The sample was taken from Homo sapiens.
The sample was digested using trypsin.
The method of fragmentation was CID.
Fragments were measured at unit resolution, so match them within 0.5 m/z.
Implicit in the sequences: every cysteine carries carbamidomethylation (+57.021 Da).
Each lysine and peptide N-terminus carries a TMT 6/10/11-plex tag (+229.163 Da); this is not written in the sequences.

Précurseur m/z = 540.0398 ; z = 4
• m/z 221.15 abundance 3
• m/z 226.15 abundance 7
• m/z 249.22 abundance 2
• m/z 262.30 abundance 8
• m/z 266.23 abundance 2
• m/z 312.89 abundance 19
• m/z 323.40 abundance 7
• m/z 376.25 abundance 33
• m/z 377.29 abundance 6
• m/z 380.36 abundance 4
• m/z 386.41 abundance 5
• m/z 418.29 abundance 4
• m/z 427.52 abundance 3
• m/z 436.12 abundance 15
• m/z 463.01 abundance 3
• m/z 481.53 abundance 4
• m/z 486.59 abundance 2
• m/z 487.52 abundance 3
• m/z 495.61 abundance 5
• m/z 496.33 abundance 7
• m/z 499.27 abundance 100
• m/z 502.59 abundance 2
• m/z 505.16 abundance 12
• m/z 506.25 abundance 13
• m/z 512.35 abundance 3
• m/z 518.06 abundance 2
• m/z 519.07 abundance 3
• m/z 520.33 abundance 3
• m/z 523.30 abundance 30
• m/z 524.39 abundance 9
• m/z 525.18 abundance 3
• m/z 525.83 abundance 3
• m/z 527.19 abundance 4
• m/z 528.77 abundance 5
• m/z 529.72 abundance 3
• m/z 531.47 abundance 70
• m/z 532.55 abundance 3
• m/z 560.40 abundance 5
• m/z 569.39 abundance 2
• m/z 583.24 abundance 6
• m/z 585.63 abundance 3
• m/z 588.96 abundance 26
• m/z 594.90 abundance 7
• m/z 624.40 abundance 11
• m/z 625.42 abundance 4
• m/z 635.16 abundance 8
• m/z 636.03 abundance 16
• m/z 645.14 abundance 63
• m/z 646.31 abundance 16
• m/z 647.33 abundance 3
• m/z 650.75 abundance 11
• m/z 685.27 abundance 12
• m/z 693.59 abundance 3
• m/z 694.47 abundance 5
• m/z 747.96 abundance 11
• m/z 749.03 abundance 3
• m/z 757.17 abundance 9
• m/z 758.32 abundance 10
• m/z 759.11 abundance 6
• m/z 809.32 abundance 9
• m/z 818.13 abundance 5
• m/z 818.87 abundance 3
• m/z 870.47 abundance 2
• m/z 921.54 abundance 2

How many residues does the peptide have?
Length: 14 residues.

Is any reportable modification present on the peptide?
No, nothing to report.

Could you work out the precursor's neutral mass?
The neutral mass is 2156.130 Da, from (m/z − 1.00728) × 4.

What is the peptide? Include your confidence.
* STLNPQWNESFTFK 0.99

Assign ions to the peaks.
376.25	y1 +K
523.30	y2 +F
262.30	y2^2
624.40	y3 +T
312.89	y3^2
757.17	y10^2
418.29	b2 +ST
531.47	b3 +L
528.77	b7^2
650.75	b9^2 +NE
506.25	y2-17
747.96	y10-18^2
758.32	b11-18^2
377.29	y1+i
524.39	y2+i
532.55	b3+i
625.42	y3+i

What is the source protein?
Protein kinase C alpha type (PRKCA, P17252), residues 217 to 230.

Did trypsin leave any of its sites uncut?
Missed cleavages: none.

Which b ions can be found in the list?
b2, b3, b7 and b9.

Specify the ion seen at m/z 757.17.
m/z 757.17 is labelled y10^2, which refers to the last 10 residues (PQWNESFTFK), charge 2+.